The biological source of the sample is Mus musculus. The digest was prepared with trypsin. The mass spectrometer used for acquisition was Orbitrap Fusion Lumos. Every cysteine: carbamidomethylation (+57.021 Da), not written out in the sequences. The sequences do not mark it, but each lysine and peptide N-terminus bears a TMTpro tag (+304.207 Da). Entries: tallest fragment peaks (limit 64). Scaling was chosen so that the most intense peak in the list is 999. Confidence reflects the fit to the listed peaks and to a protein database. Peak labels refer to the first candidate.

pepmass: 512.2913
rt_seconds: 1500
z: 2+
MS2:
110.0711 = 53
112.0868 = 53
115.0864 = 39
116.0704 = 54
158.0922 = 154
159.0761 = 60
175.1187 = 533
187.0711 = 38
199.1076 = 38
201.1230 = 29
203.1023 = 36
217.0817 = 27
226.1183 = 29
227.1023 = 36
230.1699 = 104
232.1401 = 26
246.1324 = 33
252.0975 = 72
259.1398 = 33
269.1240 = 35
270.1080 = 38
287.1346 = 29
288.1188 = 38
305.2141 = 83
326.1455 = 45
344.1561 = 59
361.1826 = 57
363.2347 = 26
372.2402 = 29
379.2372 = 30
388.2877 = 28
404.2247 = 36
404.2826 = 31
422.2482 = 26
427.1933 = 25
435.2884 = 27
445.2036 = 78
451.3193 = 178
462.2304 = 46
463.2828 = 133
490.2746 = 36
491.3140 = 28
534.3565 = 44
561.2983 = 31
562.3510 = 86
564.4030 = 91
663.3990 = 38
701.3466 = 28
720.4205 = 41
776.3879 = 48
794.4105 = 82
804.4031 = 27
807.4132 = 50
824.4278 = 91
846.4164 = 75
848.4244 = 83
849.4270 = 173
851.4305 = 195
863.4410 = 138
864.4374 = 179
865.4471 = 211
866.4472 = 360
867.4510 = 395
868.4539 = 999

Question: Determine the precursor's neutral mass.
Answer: (m/z − 1.00728) × 2 = 1022.568 Da.

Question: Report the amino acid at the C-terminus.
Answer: It is arginine (R).

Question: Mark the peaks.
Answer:
175.1187 y1
158.0922 y1-NH3
463.2828 b2
562.3510 b3
305.2141 whole tag
445.2036 y4-NH3
344.1561 y3-NH3
361.1826 y3
112.0868 immonium R-NH3
462.2304 y4
534.3565 a3
720.4205 b5
270.1080 internal-TGE-H2O
288.1188 internal-TGE
663.3990 b4
561.2983 y5
287.1346 y2-NH3
435.2884 a2

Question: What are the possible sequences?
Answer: GTVTGER - near certain

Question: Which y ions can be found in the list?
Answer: y1, y3, y4 and y5.

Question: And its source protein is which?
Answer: Protein CASC3 (Casc3, Q8K3W3), residues 137 to 143.

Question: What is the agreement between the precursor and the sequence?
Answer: From the calculated m/z, 512.2913, an error of -0.1 ppm follows.